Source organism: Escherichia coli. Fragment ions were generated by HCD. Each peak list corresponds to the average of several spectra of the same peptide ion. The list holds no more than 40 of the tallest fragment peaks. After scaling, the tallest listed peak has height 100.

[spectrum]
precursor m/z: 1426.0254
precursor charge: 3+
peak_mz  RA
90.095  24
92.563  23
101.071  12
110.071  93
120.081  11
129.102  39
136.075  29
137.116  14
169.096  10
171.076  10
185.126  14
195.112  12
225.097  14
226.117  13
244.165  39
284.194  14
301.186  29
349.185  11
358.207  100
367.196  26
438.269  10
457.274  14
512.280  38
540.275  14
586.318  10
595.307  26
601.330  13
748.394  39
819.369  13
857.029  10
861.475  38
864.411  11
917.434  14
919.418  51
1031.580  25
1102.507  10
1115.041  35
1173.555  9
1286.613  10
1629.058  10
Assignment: ITTSHYDVGGAAIDNHGQPLPPATVEGCEQADAVLFGSVGGPK
Chance of being right: 90%
Close rivals: none in contention
Modified residues: none
Formula: C186H287N51O63S
Calculated monoisotopic mass: 4275.0543 Da
Taxon: Escherichia coli
Annotation:
imm. Q	101.071
imm. H	110.071
imm. F	120.081
y1-H2O	129.102
imm. Y	136.075
internal PA	169.096
internal AI	185.126
internal PP	195.112
internal SH	225.097
internal QP	226.117
y2	244.165
internal AVL	284.194
y3	301.186
y4	358.207
internal PPAT	367.196
y5	457.274
a5	512.280
b5	540.275
internal PPATVE	595.307
y7	601.330
y8	748.394
y9	861.475
b8	917.434
b18++	919.418
y11	1031.580
b11	1102.507
y23++	1115.041
b12	1173.555
b13	1286.613